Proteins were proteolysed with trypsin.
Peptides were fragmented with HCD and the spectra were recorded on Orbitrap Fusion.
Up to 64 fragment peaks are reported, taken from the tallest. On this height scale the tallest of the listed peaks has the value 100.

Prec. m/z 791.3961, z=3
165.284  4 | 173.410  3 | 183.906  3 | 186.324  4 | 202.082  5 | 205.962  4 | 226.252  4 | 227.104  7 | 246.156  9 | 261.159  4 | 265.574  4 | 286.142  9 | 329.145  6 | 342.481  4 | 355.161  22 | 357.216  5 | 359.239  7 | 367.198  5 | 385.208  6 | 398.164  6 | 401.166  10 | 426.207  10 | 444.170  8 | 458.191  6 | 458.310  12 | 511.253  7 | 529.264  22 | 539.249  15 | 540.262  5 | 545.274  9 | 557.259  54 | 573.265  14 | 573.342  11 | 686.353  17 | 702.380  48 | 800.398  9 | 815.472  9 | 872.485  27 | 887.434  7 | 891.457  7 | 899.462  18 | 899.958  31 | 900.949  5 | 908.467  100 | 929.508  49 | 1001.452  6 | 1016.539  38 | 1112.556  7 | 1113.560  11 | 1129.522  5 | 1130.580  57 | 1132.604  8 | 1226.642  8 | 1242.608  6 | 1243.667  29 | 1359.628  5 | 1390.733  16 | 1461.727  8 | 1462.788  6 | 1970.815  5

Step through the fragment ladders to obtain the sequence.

Charge 3+ and m/z 791.3961 put the neutral mass of the precursor at 2371.166 Da.

Here is the y series, read from the C-terminus and starting from water plus a proton (19.018):
y2 246.156: +227.138 = a mass that would fit A + R, or L/I + N, or Q + V
y3 359.239: +113.083 = L/I
y4 458.310: +99.071 = V
y5 573.342: +115.032 = D
y6 702.380: +129.038 = E
y7 815.472: +113.092 = L/I
y8 872.485: +57.013 = G
y9 929.508: +57.023 = G
y10 1016.539: +87.031 = S
y11 1130.580: +114.041 = N
y12 1243.667: +113.087 = L/I
y13 1390.733: +147.066 = F
Spacing between the final y ion and MH+: 981.44 = a gap, not read here

b ladder from the N-terminus, baseline proton = 1.007:
b ion 286.142: +285.135 = a mass that would fit E + R, or V + W
b ion 401.166: +115.024 = D
b ion 458.191: +57.025 = G
b ion 557.259: +99.068 = V
b ion 1129.522: +572.263 = a gap, not read here
b ion 1242.608: +113.086 = L/I

Across the two ladders, b 557.259 to the complement of y 1390.733: 425.19 = a gap, not read here

Combined: [gap 285.135]DGV[gap 425.19]FLNSGGLEDVL[gap 227.138]. These steps give only the mass of each gap. L = Leu or Ile.

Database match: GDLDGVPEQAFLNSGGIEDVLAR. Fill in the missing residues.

The gap of 285.135 is GDL, calculated 285.132.
The gap of 425.19 is PEQA, calculated 425.191.
The gap of 227.138 is AR, calculated 227.138.
Calculated mass 2371.166 Da; observed 2371.166 Da.

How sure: firm
Peak identities: {"NS internal": 202.08, "PE internal": 227.10, "y(2)": 246.16, "FL internal": 261.16, "b(3)": 286.14, "EQA internal": 329.15, "PEQ internal": 355.16, "y(3)": 359.24, "LDGV internal": 385.21, "b(4)": 401.17, "b(5)": 458.19, "y(4)": 458.31, "a(6)": 529.26, "b(6)-H2O": 539.25, "b(6)": 557.26, "PEQAF internal": 573.27, "y(5)": 573.34, "PEQAFL internal": 686.35, "y(6)": 702.38, "y(7)": 815.47, "y(8)": 872.49, "y(17)-H2O++": 899.46, "y(17)-NH3++": 899.96, "y(17)++": 908.47, "y(9)": 929.51, "y(10)": 1016.54, "y(11)-H2O": 1112.56, "y(11)-NH3": 1113.56, "b(11)": 1129.52, "y(11)": 1130.58, "y(12)-NH3": 1226.64, "b(12)": 1242.61, "y(12)": 1243.67, "y(13)": 1390.73}